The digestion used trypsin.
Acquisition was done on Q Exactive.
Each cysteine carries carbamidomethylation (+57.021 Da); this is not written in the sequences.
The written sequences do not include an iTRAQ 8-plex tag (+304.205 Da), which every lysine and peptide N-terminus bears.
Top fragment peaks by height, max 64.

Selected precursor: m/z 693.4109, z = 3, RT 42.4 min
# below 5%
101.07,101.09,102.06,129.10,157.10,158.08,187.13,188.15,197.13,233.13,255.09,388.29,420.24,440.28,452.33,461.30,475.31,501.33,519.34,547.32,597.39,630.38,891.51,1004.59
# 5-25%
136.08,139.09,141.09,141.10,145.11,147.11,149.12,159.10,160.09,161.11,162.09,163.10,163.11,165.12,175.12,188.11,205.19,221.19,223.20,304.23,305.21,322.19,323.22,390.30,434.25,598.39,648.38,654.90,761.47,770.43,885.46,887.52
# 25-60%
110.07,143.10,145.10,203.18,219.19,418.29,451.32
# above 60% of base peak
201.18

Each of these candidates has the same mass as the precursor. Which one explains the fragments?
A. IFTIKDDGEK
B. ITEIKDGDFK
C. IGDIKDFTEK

B: ITEIKDGDFK.

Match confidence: 0.99
Interpreted peaks:
* 102.06 = imm(E)
* 390.30 = a1
* 418.29 = b1
* 451.32 = y1
* 501.33 = b2-18
* 519.34 = b2
* 597.39 = b5(2+)
* 598.39 = y2
* 630.38 = b3-18
* 648.38 = b3
* 654.90 = b6(2+)
* 761.47 = b4
* 770.43 = y4
* 885.46 = y5